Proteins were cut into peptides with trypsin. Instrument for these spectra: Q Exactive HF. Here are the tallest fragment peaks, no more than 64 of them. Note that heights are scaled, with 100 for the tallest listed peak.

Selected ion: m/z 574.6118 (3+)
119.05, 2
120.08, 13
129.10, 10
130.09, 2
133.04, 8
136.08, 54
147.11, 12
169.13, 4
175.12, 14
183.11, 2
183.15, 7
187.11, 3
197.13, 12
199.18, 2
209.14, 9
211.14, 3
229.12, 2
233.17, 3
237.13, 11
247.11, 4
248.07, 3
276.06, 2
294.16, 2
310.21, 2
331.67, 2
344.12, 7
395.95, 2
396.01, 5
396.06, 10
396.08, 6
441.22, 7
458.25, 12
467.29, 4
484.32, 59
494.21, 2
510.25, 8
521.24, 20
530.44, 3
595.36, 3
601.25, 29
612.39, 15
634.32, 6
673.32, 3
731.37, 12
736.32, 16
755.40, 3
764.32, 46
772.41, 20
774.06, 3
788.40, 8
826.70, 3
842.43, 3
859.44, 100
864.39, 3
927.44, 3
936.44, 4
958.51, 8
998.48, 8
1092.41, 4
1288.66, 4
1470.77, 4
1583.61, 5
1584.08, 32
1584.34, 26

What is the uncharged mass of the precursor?
From (m/z − 1.00728) × 3 we get 1720.814 Da.

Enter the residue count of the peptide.
Length: 14 residues.

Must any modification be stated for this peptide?
Yes, the peptide carries carbamidomethylation on C5 and carbamidomethylation on C9.

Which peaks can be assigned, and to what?
175.12 -> y1, 484.32 -> y4, 612.39 -> y5, 772.41 -> y6, 859.44 -> y7, 958.51 -> y8, 237.13 -> b2, 294.16 -> b3, 441.22 -> b4, 601.25 -> b5, 764.32 -> b6, 467.29 -> y4-17, 595.36 -> y5-17, 209.14 -> a2, 736.32 -> a6, 169.13 -> PV-28 internal, 187.11 -> VS internal, 197.13 -> PV internal, 248.07 -> SC[+57.0215] internal, 310.21 -> PVI internal, 120.08 -> immonium F, 133.04 -> immonium C(cam), 136.08 -> immonium Y

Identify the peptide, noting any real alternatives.
- HVGFC[+57.0215]YVSC[+57.0215]QPVIR	0.99

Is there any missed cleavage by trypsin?
None.

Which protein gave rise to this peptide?
Ig domain-containing protein (C4Q5U5), residues 129 to 142.